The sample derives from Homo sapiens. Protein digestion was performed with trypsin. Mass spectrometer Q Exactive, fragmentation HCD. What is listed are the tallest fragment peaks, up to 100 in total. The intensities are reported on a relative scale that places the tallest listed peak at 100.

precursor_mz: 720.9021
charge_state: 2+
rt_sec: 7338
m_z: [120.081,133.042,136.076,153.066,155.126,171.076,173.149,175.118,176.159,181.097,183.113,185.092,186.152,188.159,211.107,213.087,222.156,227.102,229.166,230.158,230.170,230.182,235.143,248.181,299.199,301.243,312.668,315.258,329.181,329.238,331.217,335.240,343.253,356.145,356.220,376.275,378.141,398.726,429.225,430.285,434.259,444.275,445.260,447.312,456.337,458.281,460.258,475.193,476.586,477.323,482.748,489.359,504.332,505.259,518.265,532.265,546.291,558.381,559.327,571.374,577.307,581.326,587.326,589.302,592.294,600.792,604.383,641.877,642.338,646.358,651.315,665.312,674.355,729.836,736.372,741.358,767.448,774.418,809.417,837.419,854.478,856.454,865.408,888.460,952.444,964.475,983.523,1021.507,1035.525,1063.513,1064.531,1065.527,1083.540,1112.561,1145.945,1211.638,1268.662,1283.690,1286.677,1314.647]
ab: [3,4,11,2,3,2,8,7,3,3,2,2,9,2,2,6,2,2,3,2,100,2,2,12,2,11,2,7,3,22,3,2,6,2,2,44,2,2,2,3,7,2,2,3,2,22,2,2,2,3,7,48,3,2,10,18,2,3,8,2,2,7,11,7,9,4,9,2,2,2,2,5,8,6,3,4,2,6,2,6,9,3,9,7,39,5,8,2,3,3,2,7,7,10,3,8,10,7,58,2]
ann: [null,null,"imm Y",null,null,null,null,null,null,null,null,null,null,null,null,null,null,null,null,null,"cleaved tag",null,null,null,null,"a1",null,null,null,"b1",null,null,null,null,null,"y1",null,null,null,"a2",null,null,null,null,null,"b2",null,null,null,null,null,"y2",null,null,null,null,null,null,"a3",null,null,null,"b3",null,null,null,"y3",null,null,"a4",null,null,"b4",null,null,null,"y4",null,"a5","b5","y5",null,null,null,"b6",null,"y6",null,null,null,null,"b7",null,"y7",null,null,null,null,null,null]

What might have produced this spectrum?
[TMT6plex]-VEESYDLK[TMT6plex] (almost certain)

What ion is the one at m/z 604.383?
m/z 604.383 is due to y3, that is, the last 3 residues (DLK), charge 1+.

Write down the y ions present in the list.
y1, y2, y3, y4, y5, y6 and y7.

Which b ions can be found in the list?
b1, b2, b3, b4, b5, b6 and b7.